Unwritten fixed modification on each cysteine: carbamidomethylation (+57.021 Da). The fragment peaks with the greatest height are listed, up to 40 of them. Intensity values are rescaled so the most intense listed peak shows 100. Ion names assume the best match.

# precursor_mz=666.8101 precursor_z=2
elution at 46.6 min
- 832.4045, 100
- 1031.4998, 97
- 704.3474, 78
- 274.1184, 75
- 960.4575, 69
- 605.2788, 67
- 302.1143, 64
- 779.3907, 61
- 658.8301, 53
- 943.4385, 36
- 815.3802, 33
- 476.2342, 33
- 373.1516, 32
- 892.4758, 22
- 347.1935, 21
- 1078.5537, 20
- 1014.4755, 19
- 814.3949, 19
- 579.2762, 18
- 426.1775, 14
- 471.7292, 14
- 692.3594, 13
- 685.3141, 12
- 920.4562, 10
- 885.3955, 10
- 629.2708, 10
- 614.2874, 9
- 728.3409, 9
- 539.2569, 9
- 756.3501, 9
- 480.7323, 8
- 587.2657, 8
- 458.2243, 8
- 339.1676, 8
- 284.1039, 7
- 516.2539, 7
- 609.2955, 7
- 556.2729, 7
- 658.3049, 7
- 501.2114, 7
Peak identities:
832.4045	y7
1031.4998	y9
704.3474	y6
274.1184	a2
960.4575	y8
605.2788	y5
302.1143	b2
943.4385	y8-NH3
815.3802	y7-NH3
476.2342	y4
373.1516	b3
347.1935	y3
1014.4755	y9-NH3
814.3949	y7-H2O
471.7292	y8-H2O^2+
629.2708	b5
728.3409	b6
480.7323	y8^2+
587.2657	y5-H2O
458.2243	y4-H2O
284.1039	b2-H2O
516.2539	y9^2+
609.2955	y10^2+
501.2114	b4
Sequence: DWAQQVEEAEK
Estimated confidence: secure
PTMs: none; Formula: C57H85N15O22; Calculated monoisotopic mass: 1331.5994 Da; Precursor error: +4.7 ppm; Share of listed intensity explained: 75%; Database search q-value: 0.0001

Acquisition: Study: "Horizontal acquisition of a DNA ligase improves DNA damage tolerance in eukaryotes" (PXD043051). Derived from Adineta vaga. The digest was prepared with trypsin. The spectra were recorded on timsTOF Pro.